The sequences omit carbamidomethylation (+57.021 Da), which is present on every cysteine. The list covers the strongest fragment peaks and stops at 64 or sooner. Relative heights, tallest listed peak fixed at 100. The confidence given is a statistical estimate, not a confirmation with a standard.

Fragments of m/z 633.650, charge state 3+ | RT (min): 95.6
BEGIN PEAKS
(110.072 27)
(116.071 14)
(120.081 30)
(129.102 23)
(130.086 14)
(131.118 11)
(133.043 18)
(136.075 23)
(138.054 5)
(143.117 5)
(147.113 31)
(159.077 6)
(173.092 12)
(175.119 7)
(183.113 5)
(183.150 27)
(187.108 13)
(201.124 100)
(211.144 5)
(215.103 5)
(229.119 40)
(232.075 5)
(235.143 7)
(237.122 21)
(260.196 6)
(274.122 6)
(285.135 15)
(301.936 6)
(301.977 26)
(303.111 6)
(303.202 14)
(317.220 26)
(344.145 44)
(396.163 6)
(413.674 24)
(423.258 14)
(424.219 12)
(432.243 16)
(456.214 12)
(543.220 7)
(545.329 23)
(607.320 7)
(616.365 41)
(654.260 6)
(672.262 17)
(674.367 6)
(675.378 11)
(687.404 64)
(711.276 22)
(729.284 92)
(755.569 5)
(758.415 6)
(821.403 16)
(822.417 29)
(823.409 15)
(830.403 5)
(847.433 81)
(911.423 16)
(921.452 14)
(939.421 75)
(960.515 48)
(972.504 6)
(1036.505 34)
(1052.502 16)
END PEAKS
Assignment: HFEEEGPILCAALDGLK (0.99)
Monoisotopic mass: 1897.9244 Da | Backbone bonds with an ion: 14 of 16 | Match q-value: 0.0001 | Observed mass: 1897.928 Da
Fragment ions: 147.113: y1 | 260.196: y2 | 317.220: y3 | 432.243: y4 | 545.329: y5 | 616.365: y6 | 687.404: y7 | 847.433: y8 | 424.219: y8^2 | 960.515: y9 | 285.135: b2 | 543.220: b4 | 672.262: b5 | 729.284: b6 | 413.674: b7^2 | 939.421: b8 | 1052.502: b9 | 129.102: y1-H2O | 130.086: y1-NH3 | 830.403: y8-NH3 | 396.163: b3-H2O | 654.260: b5-H2O | 711.276: b6-H2O | 911.423: a8 | 183.150: internal PI-CO | 201.124: internal LD-CO | 211.144: internal PI | 229.119: internal LD | 232.075: internal CA | 274.122: internal LC | 303.111: internal CAA | 110.072: immonium H | 120.081: immonium F | 133.043: immonium C(cam)

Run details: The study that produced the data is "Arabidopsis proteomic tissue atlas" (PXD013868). The sample was sourced from Arabidopsis thaliana. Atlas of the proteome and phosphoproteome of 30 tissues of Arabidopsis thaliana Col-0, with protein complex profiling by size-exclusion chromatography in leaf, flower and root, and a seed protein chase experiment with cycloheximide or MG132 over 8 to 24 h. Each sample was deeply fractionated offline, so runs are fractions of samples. Conditions of this sample: strain: Columbia-0; genotype: wild type. The protease used was trypsin. Spectra were recorded on Q Exactive HF using HCD fragmentation.